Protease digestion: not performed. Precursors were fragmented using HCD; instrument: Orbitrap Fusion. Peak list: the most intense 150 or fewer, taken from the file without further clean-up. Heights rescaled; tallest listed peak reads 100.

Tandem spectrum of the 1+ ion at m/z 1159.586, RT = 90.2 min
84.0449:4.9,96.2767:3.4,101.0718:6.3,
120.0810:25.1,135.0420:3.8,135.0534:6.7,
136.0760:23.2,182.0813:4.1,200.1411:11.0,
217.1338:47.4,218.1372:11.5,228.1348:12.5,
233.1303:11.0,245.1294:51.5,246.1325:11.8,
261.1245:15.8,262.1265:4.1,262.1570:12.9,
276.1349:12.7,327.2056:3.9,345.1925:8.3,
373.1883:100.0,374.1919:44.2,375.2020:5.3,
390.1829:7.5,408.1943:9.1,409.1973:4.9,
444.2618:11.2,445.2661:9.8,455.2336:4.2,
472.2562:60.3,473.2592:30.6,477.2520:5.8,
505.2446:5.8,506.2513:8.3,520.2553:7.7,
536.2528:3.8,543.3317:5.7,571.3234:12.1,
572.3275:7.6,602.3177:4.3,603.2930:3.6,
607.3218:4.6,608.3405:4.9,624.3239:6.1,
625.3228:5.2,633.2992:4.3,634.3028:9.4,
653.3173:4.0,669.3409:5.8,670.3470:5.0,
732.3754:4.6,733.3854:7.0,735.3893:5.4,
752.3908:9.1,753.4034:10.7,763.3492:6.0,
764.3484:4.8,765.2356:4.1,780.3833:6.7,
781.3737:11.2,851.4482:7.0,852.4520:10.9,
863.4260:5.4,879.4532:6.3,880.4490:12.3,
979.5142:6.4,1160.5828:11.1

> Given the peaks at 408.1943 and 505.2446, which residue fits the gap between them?
The spacing of 97.0503 matches proline (P), whose residue mass is 97.0528.

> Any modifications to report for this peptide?
Nope.

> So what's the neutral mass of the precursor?
With 1.00728 as the proton mass, (m/z − 1.00728) × 1 = 1158.579 Da.

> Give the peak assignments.
182.0813 y1 +Y; 752.3908 y6; 245.1294 b2 +FP; 408.1943 b3 +Y; 505.2446 b4 +P; 780.3833 b6 +FQ; 879.4532 b7 +V; 634.3028 b5-H2O; 763.3492 b6-NH3; 217.1338 a2; 477.2520 a4; 851.4482 a7; 327.2056 internal QVV; 373.1883 internal PFQ; 375.2020 internal FQV; 472.2562 internal PFQV; 536.2528 internal YPFQ; 571.3234 internal PFQVV; 732.3754 internal PYPFQV; 84.0449 imm(Q-NH3); 101.0718 imm(Q); 120.0810 imm(F); 136.0760 imm(Y); 218.1372 a2 isotope; 246.1325 b2 isotope; 374.1919 internal PFQ isotope; 409.1973 b3 isotope; 473.2592 internal PFQV isotope; 572.3275 internal PFQVV isotope; 764.3484 b6-NH3 isotope

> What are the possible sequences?
FPYPFQVVY
Reliability: 99%

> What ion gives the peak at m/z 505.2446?
m/z 505.2446 is assigned as b4, that is, the first 4 residues (FPYP), charge 1+.